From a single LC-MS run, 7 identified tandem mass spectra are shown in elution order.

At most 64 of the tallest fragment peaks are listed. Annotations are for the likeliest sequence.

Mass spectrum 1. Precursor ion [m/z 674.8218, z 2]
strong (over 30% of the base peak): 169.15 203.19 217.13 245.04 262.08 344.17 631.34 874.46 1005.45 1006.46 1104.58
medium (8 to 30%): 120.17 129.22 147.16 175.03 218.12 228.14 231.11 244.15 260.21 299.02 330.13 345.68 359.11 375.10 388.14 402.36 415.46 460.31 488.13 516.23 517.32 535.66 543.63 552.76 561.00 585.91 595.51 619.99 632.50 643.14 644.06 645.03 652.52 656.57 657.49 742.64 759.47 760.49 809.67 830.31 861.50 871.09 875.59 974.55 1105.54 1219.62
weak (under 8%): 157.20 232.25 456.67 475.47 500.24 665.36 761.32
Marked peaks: 175.03 (y1); 388.14 (y3); 516.23 (y5); 631.34 (y6); 759.47 (y7); 874.46 (y8); 1005.45 (y9); 1104.58 (y10); 552.76 (y10^2); 245.04 (b2); 344.17 (b3); 475.47 (b4); 157.20 (y1-18); 217.13 (a2); 517.32 (y5 isotope); 632.50 (y6 isotope); 875.59 (y8 isotope); 1006.46 (y9 isotope); 1105.54 (y10 isotope)
Interpretation: LMVMDQDGANVR (0.99)
Precursor error: +1.1 ppm | Intensity explained: 48% | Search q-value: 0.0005 | Protein match: Tol-Pal system protein TolB (tolB, A0AAX3WHL1)

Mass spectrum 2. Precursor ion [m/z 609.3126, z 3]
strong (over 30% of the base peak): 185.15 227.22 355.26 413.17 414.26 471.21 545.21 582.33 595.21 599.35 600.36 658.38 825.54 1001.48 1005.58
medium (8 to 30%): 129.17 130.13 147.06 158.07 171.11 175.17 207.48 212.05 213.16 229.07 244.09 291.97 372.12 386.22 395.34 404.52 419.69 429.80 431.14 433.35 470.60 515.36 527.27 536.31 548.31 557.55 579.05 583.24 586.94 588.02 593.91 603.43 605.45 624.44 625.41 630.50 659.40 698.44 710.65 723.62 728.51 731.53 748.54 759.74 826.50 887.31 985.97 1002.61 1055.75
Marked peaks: 175.17 (y1); 414.26 (y4); 471.21 (y5); 599.35 (y6); 728.51 (y7); 825.54 (y8); 413.17 (y8^2); 470.60 (y9^2); 545.21 (b5); 658.38 (b6); 386.22 (b7^2); 1001.48 (b9); 158.07 (y1-17); 582.33 (y6-17); 527.27 (b5-18); 605.45 (b11-18^2); 603.43 (prec-18^3); 583.24 (y6-17 isotope); 600.36 (y6 isotope); 659.40 (b6 isotope); 1002.61 (b9 isotope)
Interpretation: GRYPAILDDPEQGPAAR (0.99)
Precursor error: +2.2 ppm | Intensity explained: 53% | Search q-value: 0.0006

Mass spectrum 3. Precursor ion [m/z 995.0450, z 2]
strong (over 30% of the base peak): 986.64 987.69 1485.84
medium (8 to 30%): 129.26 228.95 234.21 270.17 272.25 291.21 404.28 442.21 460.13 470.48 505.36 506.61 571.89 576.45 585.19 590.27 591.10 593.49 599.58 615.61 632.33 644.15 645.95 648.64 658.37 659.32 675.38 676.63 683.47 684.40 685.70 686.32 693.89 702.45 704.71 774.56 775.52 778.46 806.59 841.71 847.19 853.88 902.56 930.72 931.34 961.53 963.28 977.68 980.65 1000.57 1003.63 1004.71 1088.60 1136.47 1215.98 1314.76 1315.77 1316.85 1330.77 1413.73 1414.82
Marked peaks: 234.21 (y2); 291.21 (y3); 404.28 (y4); 505.36 (y5); 576.45 (y6); 675.38 (y7); 902.56 (y9); 1003.63 (y10); 460.13 (b4); 1314.76 (b12); 1413.73 (b13); 442.21 (b4-18); 632.33 (a6); 129.26 (a1 or y1-18); 774.56 (y8 or b7); 1004.71 (y10 isotope); 1315.77 (b12 isotope); 1414.82 (b13 isotope)
Interpretation: RFGVSLNPDTQVVATLGSK (0.99)
Precursor error: +3.2 ppm | Intensity explained: 29% | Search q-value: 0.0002 | Protein match: Aminotransferase (BK022_11940, A0A1S1P5F4)

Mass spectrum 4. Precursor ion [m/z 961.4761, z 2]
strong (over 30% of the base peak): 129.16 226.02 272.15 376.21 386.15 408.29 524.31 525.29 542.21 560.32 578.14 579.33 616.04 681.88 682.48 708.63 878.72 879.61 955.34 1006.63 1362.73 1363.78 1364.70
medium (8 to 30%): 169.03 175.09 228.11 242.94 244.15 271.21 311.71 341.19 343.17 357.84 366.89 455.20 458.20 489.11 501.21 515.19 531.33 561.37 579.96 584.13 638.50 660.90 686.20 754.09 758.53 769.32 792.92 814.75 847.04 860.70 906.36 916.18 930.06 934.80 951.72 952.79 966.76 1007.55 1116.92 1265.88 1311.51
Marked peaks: 408.29 (y4); 878.72 (y10); 1006.63 (y12); 1362.73 (y15); 681.88 (y15^2); 175.09 (b2); 376.21 (b5); 560.32 (b7); 244.15 (b3-18); 952.79 (prec-18^2); 1007.55 (y12 isotope)
Interpretation: SSSGGLAPQMGAGGSVGLGGKF (0.90)
Precursor error: +0.7 ppm | Intensity explained: 21% | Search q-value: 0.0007 | Protein match: Lipoprotein (KEC54_17305, A0A1P8QSJ1)

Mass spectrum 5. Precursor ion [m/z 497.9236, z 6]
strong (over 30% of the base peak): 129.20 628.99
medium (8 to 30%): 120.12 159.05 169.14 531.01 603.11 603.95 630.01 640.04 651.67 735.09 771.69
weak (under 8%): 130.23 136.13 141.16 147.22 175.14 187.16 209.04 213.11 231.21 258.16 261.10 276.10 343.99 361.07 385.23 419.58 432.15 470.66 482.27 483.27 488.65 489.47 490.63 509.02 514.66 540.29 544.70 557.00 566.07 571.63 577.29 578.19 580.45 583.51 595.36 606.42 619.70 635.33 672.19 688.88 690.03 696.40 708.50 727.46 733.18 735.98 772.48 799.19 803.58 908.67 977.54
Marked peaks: 175.14 (y1); 361.07 (y2); 432.15 (y3); 531.01 (y8^2); 628.99 (y10^2); 735.09 (y12^2); 651.67 (y16^3); 187.16 (b2); 169.14 (b2-18); 120.12 (imm F); 159.05 (imm W)
Interpretation: DAIKFPDMIHAFKPDPVTNRQEAWR (0.99)
Precursor error: +0.3 ppm | Intensity explained: 37% | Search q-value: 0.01 | Protein match: Catalase (katA, A0A1S1NVM4)

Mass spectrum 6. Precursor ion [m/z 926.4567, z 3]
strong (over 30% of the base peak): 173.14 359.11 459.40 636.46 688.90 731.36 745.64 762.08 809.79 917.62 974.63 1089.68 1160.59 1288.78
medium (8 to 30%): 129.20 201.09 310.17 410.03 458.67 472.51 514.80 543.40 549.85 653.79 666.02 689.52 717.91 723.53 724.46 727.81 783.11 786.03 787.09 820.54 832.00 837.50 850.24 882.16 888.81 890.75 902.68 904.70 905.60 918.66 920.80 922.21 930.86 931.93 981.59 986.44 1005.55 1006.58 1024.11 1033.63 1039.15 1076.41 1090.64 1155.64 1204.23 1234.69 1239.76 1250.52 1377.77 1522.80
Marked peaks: 472.51 (y4); 543.40 (y5); 820.54 (y8); 917.62 (y9); 459.40 (y9^2); 974.63 (y10); 1089.68 (y11); 1160.59 (y12); 1288.78 (y13); 981.59 (y19^2); 1039.15 (y20^2); 173.14 (b2); 1234.69 (b11); 688.90 (b13^2); 745.64 (b14^2); 809.79 (b15^2); 902.68 (b17^2); 930.86 (b18^2); 922.21 (b18-18^2); 920.80 (prec-18^3); 918.66 (y9 isotope); 1090.64 (y11 isotope)
Interpretation: DGKAEEADRDFAAIQADGPGGYALLAR (0.99)
Precursor error: +2.4 ppm | Intensity explained: 49% | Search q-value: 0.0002

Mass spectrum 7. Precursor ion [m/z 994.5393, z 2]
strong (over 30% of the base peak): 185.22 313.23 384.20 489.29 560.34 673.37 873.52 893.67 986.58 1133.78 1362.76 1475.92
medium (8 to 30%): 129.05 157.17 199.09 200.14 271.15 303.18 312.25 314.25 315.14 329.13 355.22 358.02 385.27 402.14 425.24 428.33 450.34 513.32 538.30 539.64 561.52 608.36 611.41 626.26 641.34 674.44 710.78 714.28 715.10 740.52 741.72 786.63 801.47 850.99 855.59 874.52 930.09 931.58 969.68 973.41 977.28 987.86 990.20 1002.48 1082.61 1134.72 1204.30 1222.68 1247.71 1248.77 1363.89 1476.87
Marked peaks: 303.18 (y3); 489.29 (y5); 560.34 (y6); 673.37 (y7); 786.63 (y8); 873.52 (y9); 986.58 (y10); 1133.78 (y11); 1247.71 (y12); 1362.76 (y13); 1475.92 (y14); 185.22 (b2); 313.23 (b3); 384.20 (b4); 513.32 (b5); 626.26 (b6); 855.59 (b8); 1002.48 (b9); 129.05 (y1-18); 969.68 (y10-17); 893.67 (y17-18^2); 608.36 (b6-18); 157.17 (a2); 561.52 (y6 isotope); 674.44 (y7 isotope); 874.52 (y9 isotope); 1134.72 (y11 isotope); 1248.77 (y12 isotope); 1363.89 (y13 isotope); 1476.87 (y14 isotope)
Interpretation: LAQAELDNFISILAGEGVK (0.99)
Precursor error: +0.7 ppm | Intensity explained: 64% | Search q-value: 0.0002 | Protein match: Amidinotransferase (gatm, A0A1S1P0T0)

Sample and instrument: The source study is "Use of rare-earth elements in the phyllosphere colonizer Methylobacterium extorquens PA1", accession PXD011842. Material from Methylorubrum extorquens PA1 was analysed. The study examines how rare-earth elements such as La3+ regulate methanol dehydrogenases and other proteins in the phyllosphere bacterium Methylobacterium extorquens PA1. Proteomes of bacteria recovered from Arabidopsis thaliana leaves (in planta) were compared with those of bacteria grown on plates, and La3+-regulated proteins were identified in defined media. The sample: strain: PA1; material: bacterial cells. Enzymatic digestion was performed using trypsin. Precursors were fragmented using HCD; instrument: Orbitrap Fusion. Fragment m/z values are accurate only to about 0.5.